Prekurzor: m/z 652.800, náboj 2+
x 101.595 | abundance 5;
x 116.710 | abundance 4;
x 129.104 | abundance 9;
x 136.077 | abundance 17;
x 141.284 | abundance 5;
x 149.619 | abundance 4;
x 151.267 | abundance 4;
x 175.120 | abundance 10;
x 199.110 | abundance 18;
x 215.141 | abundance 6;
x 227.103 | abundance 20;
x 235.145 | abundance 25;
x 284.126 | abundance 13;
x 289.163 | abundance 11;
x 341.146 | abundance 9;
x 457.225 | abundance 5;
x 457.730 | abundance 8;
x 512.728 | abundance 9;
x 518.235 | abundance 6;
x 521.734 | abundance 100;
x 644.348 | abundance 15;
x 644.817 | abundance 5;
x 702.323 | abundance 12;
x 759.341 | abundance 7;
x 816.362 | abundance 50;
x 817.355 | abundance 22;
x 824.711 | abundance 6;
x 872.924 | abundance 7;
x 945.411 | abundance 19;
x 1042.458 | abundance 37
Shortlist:
- YVPEGGPSGGDGGR [0.99]
Modified residues: none
Molecular formula: C54H81N17O21
Matched intensity: 78%
Bonds covered: 8 of 13
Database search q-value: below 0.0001
Taxon: Acididesulfobacillus acetoxydans
Identified fragments: 136.077 [imm. Y], 175.120 [y1], 199.110 [internal PE-CO], 227.103 [internal PE], 235.145 [a2], 284.126 [internal PEG], 289.163 [y3], 341.146 [internal PEGG], 512.728 [y12-H2O++], 518.235 [y6], 521.734 [y12++], 702.323 [y8], 759.341 [y9], 816.362 [y10], 945.411 [y11], 1042.458 [y12]

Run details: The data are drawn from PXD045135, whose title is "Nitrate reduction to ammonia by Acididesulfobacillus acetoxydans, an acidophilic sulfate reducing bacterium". Sample from Acididesulfobacillus acetoxydans. Cells sonicated, proteins reduced, alkylated, captured by protein aggregation capture, trypsin digested, C8 cleanup; nanoLC EASY-nLC1000 C18 50 min gradient, Orbitrap Exploris 480 DDA, MaxQuant LFQ. Experimental condition: strain: DSM 29876; material: cells; medium: anoxic basal medium with glycerol and yeast extract; time: mid-exponential phase; treatment: nitrate as electron acceptor (20 mM nitrate). Protease for the digest: trypsin. Recorded with HCD fragmentation (instrument: Orbitrap Exploris 480).